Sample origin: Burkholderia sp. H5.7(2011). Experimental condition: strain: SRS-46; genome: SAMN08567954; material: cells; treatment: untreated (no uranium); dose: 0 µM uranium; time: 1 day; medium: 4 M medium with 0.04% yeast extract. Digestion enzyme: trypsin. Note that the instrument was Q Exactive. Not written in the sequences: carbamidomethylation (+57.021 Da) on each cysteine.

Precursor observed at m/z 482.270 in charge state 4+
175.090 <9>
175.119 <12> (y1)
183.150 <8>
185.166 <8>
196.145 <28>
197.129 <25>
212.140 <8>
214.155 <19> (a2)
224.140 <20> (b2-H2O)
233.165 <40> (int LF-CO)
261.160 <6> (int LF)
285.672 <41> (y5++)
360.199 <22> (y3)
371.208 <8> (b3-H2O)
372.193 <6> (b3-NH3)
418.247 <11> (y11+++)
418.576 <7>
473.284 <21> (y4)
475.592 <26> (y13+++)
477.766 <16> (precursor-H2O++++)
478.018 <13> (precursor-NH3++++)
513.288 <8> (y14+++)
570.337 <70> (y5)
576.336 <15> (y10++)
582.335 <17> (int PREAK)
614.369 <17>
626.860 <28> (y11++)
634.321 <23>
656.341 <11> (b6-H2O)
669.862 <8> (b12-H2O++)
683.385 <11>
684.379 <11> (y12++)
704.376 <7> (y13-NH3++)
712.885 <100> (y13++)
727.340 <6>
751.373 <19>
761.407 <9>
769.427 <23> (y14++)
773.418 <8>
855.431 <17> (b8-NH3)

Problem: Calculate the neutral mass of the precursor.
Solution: It comes to 1925.051 Da, via (m/z − 1.00728) × 4.

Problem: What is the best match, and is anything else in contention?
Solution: QLFIGDTPREAKPLNAR [confident, 99%]

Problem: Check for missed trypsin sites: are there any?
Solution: missed=1; after R9.

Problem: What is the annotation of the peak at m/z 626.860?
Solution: Assignment for m/z 626.860: y11++, i.e. the last 11 residues (TPREAKPLNAR), charge 2+.